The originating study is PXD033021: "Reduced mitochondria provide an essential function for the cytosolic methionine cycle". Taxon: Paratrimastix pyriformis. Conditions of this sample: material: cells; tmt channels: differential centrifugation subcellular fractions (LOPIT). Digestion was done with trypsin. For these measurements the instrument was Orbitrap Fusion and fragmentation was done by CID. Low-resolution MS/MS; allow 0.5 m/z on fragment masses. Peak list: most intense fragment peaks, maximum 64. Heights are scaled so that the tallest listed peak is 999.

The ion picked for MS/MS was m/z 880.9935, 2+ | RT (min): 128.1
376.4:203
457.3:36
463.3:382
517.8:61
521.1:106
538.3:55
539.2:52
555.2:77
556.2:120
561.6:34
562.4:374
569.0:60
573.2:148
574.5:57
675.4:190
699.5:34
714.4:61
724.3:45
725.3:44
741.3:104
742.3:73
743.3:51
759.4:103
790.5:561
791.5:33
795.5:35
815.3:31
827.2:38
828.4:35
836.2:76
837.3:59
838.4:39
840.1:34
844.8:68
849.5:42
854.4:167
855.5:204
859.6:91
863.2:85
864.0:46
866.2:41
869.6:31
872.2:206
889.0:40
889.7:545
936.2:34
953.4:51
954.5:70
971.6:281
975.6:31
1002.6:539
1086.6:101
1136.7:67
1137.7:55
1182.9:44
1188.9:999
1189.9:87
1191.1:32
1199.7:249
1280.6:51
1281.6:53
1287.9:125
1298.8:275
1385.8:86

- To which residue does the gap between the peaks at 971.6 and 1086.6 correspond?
  Gap of 115.0 observed, consistent with residue mass 115.0 for aspartate (D).

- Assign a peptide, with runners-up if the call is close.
  SGSNQVWIVDIVSK[TMT6plex], very high

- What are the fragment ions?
  376.4 is y1; 463.3 is y2; 562.4 is y3; 675.4 is y4; 790.5 is y5; 889.7 is y6; 1002.6 is y7; 1188.9 is y8; 1287.9 is y9; 573.2 is b6; 759.4 is b7; 971.6 is b9; 1086.6 is b10; 1199.7 is b11; 1298.8 is b12; 1385.8 is b13; 457.3 is b5-NH3; 555.2 is b6-H2O; 556.2 is b6-NH3; 741.3 is b7-H2O; 854.4 is b8-H2O; 855.5 is b8-NH3; 953.4 is b9-H2O; 954.5 is b9-NH3; 1280.6 is b12-H2O; 1281.6 is b12-NH3; 872.2 is p-H2O++; 791.5 is y5 isotope; 1189.9 is y8 isotope

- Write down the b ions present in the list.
  b6, b7, b9, b10, b11, b12 and b13.

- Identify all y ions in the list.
  y1, y2, y3, y4, y5, y6, y7, y8 and y9.

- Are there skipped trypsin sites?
  The peptide contains none.